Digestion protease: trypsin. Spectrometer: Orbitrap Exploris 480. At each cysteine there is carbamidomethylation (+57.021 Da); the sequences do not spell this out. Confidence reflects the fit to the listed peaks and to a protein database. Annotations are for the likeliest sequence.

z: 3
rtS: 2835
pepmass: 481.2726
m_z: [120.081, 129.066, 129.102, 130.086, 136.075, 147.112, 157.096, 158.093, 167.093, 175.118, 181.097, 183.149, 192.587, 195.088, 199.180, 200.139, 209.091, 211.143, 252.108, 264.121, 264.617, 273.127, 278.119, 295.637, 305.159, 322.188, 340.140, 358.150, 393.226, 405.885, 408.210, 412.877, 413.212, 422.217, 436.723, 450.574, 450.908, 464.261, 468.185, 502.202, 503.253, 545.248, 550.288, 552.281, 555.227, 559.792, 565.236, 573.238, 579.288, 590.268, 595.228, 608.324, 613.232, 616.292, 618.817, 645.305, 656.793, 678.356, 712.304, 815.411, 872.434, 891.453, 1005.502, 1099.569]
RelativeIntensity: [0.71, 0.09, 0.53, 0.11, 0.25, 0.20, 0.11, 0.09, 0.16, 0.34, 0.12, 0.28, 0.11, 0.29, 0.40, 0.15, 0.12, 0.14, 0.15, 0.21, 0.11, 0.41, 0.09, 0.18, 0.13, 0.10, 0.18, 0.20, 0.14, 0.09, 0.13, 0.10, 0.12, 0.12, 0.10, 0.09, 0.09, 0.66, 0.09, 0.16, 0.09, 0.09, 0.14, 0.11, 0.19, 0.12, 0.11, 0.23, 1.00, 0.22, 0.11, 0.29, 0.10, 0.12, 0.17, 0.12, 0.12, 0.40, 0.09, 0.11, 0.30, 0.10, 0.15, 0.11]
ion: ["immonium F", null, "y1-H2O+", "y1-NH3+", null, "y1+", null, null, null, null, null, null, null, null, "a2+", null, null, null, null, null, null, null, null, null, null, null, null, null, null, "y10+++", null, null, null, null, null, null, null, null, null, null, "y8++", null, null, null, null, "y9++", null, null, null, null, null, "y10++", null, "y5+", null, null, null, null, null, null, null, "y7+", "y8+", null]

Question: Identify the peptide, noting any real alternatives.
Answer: LLPLNFKENPEK
ID confidence: 99%